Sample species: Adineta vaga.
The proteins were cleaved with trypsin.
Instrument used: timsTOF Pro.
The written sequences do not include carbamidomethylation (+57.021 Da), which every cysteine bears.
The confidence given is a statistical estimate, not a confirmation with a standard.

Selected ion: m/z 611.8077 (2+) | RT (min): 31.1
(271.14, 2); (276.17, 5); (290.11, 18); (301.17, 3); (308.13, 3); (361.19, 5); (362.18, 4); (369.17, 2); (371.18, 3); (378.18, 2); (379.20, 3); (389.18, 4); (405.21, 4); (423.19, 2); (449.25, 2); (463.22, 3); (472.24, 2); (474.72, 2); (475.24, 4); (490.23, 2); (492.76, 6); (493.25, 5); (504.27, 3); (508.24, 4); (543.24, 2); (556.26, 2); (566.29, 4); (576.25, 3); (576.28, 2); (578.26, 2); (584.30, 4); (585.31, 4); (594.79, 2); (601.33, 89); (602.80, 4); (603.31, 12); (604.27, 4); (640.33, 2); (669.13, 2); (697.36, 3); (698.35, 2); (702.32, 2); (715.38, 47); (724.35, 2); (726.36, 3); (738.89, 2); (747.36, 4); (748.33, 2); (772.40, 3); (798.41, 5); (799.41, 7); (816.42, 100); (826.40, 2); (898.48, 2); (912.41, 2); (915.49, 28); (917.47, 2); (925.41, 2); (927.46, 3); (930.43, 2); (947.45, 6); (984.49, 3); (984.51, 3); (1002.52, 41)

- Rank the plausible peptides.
  GYSVTNPVETR [very high, 99%]

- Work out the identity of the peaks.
  816.42  y7
601.33  y5
715.38  y6
1002.52  y9
915.49  y8
290.11  b3-H2O
492.76  y9-H2O^2+
947.45  b9
493.25  y9-NH3^2+
276.17  y2
798.41  y7-H2O
508.24  b5
602.80  precursor-H2O^2+
389.18  b4-H2O
405.21  y3
584.30  y5-NH3
604.27  b6-H2O
984.51  y9-H2O
504.27  y4
697.36  y6-H2O
308.13  b3
301.17  y5^2+
698.35  y6-NH3
490.23  b5-H2O
702.32  b7-NH3

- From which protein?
  Phosphomannomutase (EDS130_LOCUS28449, A0A815AM44, Adineta ricciae), residues 250 to 260.